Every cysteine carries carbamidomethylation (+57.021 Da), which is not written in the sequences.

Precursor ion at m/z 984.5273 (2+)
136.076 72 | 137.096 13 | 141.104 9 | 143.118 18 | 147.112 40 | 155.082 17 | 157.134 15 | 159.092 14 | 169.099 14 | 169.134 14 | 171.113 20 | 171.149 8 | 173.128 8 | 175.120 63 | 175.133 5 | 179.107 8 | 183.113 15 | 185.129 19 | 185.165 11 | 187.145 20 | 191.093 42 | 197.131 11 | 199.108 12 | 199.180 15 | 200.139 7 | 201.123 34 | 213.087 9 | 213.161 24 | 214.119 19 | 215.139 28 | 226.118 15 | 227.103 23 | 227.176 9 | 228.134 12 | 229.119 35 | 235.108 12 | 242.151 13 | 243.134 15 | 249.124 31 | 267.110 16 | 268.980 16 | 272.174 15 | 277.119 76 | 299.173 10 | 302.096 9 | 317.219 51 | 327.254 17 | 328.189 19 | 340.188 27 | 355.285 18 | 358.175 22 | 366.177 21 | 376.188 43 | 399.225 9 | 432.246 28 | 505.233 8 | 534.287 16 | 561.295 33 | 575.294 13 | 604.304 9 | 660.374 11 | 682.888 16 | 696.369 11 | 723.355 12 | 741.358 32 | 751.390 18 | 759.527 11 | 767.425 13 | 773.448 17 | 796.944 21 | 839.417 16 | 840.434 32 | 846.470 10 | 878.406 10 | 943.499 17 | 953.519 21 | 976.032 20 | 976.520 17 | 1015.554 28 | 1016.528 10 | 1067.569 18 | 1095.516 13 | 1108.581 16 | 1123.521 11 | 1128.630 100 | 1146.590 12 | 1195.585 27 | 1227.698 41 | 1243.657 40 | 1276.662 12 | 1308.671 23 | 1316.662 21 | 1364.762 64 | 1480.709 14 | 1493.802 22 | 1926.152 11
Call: EFVVEHVLNQLVEDGIK
How sure: 0.99
Modified residues: none; Calculated mass: 1967.0364 Da; Precursor error: +1.9 ppm; Intensity explained: 43%; Bond coverage: 14 of 16; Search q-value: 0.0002; From protein: S-adenosylmethionine synthase (metK, A0ABY3ZBU8); Order not fixed by the main ion series: E1-F2, G15-I16
Identified fragments: 147.112 y1 | 317.219 y3 | 432.246 y4 | 561.295 y5 | 773.448 y7 | 1015.554 y9 | 1128.630 y10 | 1227.698 y11 | 1364.762 y12 | 682.888 y12^2 | 1493.802 y13 | 796.944 y14^2 | 846.470 y15^2 | 277.119 b2 | 376.188 b3 | 604.304 b5 | 741.358 b6 | 840.434 b7 | 953.519 b8 | 1067.569 b9 | 534.287 b9^2 | 1308.671 b11 | 358.175 b3-H2O | 723.355 b6-H2O | 249.124 a2 | 976.032 precursor-NH3^2 | 328.189 int VVE | 366.177 int VEH

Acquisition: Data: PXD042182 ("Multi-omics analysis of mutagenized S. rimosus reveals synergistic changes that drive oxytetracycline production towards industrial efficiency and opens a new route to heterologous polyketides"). The sample comes from Streptomyces rimosus subsp. rimosus. Conditions of this sample: material: cells. Proteins were proteolysed with trypsin. Recorded on Q Exactive HF. The software merged each recognised isotope cluster into one peak at charge 1.